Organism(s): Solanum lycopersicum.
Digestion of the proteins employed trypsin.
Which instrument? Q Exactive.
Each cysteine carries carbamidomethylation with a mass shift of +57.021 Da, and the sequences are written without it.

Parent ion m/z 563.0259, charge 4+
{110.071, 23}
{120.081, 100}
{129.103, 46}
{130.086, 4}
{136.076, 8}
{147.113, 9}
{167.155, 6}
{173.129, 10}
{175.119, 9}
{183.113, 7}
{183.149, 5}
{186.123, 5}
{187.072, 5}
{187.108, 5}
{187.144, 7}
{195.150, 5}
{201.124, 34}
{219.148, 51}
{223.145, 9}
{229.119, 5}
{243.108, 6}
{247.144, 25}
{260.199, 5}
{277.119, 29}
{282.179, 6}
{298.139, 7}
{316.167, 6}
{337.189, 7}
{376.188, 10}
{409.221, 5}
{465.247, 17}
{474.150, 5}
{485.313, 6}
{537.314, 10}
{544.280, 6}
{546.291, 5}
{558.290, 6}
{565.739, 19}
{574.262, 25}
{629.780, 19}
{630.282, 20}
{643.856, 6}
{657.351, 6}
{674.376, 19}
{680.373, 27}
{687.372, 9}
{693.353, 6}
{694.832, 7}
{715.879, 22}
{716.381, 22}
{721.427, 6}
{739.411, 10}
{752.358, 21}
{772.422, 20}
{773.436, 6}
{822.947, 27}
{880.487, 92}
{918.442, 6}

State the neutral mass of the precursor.
2248.074 Da = 4 × (m/z − 1.00728).

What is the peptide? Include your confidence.
VFEVSLADLQNDEDHSFRK (confidence 0.99)

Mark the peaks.
y1	147.113
y4	537.314
y5	674.376
y7	918.442
y9^2	574.262
y11^2	694.832
b2	247.144
b3	376.188
y1-18	129.103
y1-17	130.086
y10-17^2	629.780
b5-18	544.280
a2	219.148
NDED internal	474.150
immonium H	110.071
immonium F	120.081
y10-17^2+i	630.282